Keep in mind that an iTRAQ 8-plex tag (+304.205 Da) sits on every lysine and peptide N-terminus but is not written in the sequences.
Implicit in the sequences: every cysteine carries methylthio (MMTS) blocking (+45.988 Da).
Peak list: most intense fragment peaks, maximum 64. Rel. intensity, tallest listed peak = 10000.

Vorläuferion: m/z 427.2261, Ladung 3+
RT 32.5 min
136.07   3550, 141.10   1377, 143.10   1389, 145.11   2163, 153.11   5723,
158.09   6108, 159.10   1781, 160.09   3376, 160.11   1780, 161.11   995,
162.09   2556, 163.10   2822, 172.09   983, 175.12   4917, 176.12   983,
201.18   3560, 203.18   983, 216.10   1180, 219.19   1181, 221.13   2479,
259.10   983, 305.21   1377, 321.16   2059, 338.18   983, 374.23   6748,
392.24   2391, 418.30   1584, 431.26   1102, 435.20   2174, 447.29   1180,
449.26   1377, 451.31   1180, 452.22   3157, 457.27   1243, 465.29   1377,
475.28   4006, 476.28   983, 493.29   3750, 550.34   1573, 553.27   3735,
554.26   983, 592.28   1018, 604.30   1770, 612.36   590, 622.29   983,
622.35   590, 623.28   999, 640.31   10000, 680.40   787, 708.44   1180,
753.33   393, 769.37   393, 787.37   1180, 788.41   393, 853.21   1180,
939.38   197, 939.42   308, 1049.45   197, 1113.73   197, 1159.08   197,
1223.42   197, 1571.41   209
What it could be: {"STFSTNYR": "99%"}
Modified residues: only the fixed ones
Monoisotopic mass: 1278.6511 Da
Explained intensity: 41%
Backbone bonds with an ion: 7 of 7
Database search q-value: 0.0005
Source protein: Keratin, type I cytoskeletal 18 (KRT18, P05783)
Protein's organism: Homo sapiens
Observed mass: 1278.656 Da
Order not fixed by the main ion series: none
Fragment ions:
136.07   3550 (imm. Y), 141.10   1377 (none), 143.10   1389 (none), 145.11   2163 (none), 153.11   5723 (none),
158.09   6108 (none), 159.10   1781 (none), 160.09   3376 (none), 160.11   1780 (none), 161.11   995 (none),
162.09   2556 (none), 163.10   2822 (none), 172.09   983 (none), 175.12   4917 (y1+), 176.12   983 (none),
201.18   3560 (none), 203.18   983 (none), 216.10   1180 (TN internal), 219.19   1181 (none), 221.13   2479 (none),
259.10   983 (none), 305.21   1377 (none), 321.16   2059 (y2-NH3+), 338.18   983 (y2+), 374.23   6748 (none),
392.24   2391 (b1+), 418.30   1584 (none), 431.26   1102 (none), 435.20   2174 (y3-NH3+), 447.29   1180 (none),
449.26   1377 (none), 451.31   1180 (none), 452.22   3157 (y3+), 457.27   1243 (none), 465.29   1377 (a2+),
475.28   4006 (b2-H2O+), 476.28   983 (none), 493.29   3750 (b2+), 550.34   1573 (none), 553.27   3735 (y4+),
554.26   983 (none), 592.28   1018 (none), 604.30   1770 (none), 612.36   590 (a3+), 622.29   983 (y5-H2O+),
622.35   590 (b3-H2O+), 623.28   999 (y5-NH3+), 640.31   10000 (y5+), 680.40   787 (none), 708.44   1180 (none),
753.33   393 (none), 769.37   393 (y6-H2O+), 787.37   1180 (y6+), 788.41   393 (none), 853.21   1180 (none),
939.38   197 (none), 939.42   308 (none), 1049.45   197 (none), 1113.73   197 (none), 1159.08   197 (none),
1223.42   197 (none), 1571.41   209 (none)

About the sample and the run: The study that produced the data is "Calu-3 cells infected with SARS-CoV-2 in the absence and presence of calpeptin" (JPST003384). The sample was obtained from Homo sapiens. The digesting enzyme was trypsin. The data come from TripleTOF 5600.